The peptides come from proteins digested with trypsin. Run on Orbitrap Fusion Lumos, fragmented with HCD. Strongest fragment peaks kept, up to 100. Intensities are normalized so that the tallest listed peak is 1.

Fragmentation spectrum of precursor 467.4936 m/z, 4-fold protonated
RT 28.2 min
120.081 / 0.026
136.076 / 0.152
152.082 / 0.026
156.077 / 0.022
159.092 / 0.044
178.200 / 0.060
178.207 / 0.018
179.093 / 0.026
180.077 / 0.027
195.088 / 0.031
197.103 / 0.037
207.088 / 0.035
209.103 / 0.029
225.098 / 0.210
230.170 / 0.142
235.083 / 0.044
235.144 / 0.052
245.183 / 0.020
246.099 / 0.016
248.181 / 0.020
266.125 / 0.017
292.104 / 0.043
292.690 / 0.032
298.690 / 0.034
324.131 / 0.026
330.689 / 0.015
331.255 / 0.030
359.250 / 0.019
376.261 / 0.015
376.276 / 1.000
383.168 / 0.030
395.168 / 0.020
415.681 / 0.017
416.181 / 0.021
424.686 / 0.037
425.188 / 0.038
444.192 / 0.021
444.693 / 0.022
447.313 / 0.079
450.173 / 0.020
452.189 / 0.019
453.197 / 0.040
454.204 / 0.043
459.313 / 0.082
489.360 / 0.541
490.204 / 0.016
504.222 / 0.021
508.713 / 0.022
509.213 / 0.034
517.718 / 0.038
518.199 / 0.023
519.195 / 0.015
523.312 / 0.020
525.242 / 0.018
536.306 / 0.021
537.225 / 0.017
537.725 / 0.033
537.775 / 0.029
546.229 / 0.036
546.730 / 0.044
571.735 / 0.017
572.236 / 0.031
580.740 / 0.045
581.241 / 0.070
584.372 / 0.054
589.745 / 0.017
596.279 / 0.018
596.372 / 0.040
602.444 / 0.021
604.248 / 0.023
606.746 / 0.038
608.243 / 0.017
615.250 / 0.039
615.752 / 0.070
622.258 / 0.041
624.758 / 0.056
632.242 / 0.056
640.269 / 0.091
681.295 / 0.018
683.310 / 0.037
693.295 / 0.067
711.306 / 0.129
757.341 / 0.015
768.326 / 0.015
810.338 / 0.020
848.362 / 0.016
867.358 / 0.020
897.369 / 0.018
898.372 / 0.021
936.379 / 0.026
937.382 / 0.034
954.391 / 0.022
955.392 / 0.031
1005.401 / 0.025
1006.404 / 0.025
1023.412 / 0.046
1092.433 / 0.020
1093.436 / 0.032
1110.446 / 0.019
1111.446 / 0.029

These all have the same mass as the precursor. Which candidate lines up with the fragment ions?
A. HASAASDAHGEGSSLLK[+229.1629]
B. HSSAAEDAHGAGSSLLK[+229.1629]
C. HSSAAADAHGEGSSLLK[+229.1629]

Select C (HSSAAADAHGEGSSLLK[+229.1629]). Series b and y, matched ions: 14 for A, 10 for B and 16 for C.

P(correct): 99%
Fragment ions: 376.276: y1, 489.360: y2, 225.098: b2, 230.170: whole tag, 711.306: b8, 640.269: b7, 693.295: b8-H2O, 580.740: b13-H2O²⁺, 546.730: b12²⁺ M+1, 454.204: b5, 622.258: b7-H2O, 453.197: b10²⁺, 425.188: b9²⁺ M+1, 517.718: b11²⁺, 424.686: b9²⁺, 683.310: a8, 197.103: a2, 546.229: b12²⁺, 207.088: b2-H2O, 195.088: internal-HG, 383.168: b4, 209.103: internal-AH, 324.131: internal-DAH, 508.713: b11-H2O²⁺, 444.693: b10-H2O²⁺ M+1, 602.444: y3, 444.192: b10-H2O²⁺, 395.168: internal-ADAH, 245.183: y2²⁺, 359.250: y1-NH3, 525.242: b6, 537.225: b12-H2O²⁺, 415.681: b9-H2O²⁺, 266.125: internal-AHG, 589.745: b13²⁺, 848.362: b9